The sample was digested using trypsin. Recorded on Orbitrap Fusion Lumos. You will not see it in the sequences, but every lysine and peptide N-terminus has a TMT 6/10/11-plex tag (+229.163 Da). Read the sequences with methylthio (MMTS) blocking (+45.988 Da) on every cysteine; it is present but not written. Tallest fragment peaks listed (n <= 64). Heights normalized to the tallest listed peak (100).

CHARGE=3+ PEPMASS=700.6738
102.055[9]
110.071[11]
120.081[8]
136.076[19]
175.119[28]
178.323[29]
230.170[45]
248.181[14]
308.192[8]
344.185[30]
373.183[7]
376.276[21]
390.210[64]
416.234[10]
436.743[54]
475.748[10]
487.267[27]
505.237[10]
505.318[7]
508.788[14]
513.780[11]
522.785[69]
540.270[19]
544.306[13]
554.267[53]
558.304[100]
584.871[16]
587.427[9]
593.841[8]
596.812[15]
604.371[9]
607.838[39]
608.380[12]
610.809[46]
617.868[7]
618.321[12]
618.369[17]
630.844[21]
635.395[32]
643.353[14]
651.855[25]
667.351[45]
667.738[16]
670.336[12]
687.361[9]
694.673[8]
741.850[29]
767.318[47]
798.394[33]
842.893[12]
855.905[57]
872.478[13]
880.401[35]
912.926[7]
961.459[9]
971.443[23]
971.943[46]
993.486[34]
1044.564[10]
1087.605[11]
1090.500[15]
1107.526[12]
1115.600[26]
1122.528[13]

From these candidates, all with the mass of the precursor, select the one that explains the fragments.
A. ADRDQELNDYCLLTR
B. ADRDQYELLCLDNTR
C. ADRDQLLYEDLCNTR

ADRDQYELLCLDNTR (B). Ion matches (b and y): 6 for A, 20 for B and 10 for C.

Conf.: secure
Fragment matches:
imm. E 102.06
imm. Y 136.08
y1 175.12
whole tag 230.17
b4++ 344.19
y3-NH3 373.18
y3 390.21
b2 416.23
y4 505.24
b7++ 554.27
b8++ 610.81
y5 618.32
b9++ 667.35
b4-NH3 670.34
b4 687.36
precursor-H2O+++ 694.67
b10++ 741.85
y6 767.32
b11++ 798.39
y13++ 842.89
b12++ 855.91
y7 880.40
b13++ 912.93
b6-NH3 961.46
y8 993.49
b7-NH3 1090.50
b7 1107.53
y9 1122.53